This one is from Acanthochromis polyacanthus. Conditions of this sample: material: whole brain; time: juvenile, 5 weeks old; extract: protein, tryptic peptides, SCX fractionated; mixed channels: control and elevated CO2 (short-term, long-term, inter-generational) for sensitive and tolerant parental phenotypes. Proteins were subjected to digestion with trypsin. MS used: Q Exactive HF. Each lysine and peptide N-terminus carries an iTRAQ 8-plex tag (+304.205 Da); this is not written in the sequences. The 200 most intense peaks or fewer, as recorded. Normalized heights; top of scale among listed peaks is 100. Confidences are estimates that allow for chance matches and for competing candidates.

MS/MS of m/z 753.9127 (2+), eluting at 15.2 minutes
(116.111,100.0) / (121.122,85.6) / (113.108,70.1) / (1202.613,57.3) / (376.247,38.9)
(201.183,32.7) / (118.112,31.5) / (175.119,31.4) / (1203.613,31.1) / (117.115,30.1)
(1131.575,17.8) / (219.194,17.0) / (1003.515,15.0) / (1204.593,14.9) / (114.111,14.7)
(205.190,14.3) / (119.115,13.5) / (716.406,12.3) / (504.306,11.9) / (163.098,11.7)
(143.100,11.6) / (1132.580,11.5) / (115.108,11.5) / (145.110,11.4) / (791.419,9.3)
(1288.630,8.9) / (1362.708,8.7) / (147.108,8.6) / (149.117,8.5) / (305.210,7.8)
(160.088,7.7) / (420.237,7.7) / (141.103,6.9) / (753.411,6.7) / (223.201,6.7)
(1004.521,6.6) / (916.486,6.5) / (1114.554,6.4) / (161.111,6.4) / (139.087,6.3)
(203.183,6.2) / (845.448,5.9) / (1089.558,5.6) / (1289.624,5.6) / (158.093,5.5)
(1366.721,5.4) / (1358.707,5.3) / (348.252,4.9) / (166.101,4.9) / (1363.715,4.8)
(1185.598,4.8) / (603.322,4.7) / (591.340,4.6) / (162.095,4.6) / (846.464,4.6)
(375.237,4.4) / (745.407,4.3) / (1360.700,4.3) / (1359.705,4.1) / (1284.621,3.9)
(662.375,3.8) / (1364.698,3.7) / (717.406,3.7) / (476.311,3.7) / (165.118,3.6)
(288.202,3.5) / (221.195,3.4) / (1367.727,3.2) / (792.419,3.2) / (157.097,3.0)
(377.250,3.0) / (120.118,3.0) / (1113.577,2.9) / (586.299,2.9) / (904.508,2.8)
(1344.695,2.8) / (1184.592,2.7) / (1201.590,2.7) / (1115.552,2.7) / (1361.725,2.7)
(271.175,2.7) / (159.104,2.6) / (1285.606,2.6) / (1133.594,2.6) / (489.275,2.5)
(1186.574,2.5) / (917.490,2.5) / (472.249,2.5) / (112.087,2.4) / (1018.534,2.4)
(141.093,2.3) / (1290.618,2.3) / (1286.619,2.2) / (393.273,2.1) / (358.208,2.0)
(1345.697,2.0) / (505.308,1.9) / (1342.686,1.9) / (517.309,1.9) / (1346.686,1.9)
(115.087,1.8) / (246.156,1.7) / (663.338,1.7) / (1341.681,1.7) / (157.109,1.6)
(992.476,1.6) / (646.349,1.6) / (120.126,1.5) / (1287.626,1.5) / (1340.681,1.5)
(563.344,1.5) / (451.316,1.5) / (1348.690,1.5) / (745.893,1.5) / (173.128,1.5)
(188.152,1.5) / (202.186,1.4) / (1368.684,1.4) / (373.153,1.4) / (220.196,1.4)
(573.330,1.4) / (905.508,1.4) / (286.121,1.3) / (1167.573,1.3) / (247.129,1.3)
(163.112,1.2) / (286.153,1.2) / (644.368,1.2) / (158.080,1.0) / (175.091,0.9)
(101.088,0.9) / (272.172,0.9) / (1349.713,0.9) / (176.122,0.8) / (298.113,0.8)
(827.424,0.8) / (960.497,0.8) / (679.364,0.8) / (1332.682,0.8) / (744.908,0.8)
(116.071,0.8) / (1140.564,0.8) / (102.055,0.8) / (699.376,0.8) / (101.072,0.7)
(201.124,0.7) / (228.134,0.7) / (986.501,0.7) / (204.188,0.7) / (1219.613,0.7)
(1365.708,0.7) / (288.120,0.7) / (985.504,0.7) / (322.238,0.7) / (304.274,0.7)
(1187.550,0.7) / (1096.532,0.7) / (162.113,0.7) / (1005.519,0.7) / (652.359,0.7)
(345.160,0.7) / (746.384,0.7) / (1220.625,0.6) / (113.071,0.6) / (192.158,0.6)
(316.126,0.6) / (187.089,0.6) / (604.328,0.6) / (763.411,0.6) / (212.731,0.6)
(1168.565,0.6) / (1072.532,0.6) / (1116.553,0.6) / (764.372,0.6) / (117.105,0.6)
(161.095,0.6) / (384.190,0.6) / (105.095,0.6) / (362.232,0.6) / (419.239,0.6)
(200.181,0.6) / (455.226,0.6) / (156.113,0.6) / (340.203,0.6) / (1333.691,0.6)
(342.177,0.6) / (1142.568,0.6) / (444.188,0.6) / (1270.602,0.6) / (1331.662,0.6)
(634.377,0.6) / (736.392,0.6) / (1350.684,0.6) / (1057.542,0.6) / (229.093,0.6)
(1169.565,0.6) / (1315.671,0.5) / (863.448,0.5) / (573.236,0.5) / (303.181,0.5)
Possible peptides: {"AQSAELNNSLR": "99%"}
PTMs: only the fixed ones; Monoisotopic mass: 1505.8105 Da; Bonds covered: 10 of 10; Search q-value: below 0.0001; Protein: Sarcolemma associated protein b (A0A3Q1EWA1); Position in protein: 280-290
Marked peaks: 101.072 immonium Q | 102.055 immonium E | 112.087 immonium R-NH3 | 113.108 reporter | 114.111 reporter | 115.108 reporter | 116.111 reporter | 117.105 reporter | 117.115 reporter | 118.112 reporter | 119.115 reporter | 120.118 reporter | 121.122 reporter | 157.109 y1-H2O | 158.093 y1-NH3 | 173.128 int SL-CO | 175.119 y1 | 176.122 y1 13C | 201.124 int SL | 228.134 int LN | 229.093 int NN | 271.175 y2-NH3 | 288.120 int SAE | 288.202 y2 | 298.113 int NNS-H2O | 305.210 cleaved tag | 316.126 int NNS | 342.177 int LNN | 348.252 a1 | 358.208 y3-NH3 | 375.237 y3 | 376.247 b1 | 377.250 b1 13C | 472.249 y4-NH3 | 476.311 a2 | 489.275 y4 | 504.306 b2 | 505.308 b2 13C | 563.344 a3 | 573.330 b3-H2O | 586.299 y5-NH3 | 591.340 b3 | 603.322 y5 | 604.328 y5 13C | 634.377 a4 | 644.368 b4-H2O | 662.375 b4 | 699.376 y6-NH3 | 716.406 y6 | 717.406 y6 13C | 744.908 precursor-H2O++ | 745.407 precursor-NH3++ | 791.419 b5 | 792.419 b5 13C | 827.424 y7-H2O | 845.448 y7 | 904.508 b6 | 905.508 b6 13C | 916.486 y8 | 917.490 y8 13C | 985.504 y9-H2O | 986.501 y9-NH3 | 1003.515 y9 | 1004.521 y9 13C | 1005.519 y9 13C2 | 1018.534 b7 | 1113.577 y10-H2O | 1114.554 y10-NH3 | 1115.552 y10-NH3 13C | 1116.553 y10-NH3 13C2 | 1131.575 y10 | 1132.580 y10 13C | 1219.613 b9 | 1220.625 b9 13C | 1315.671 b10-NH3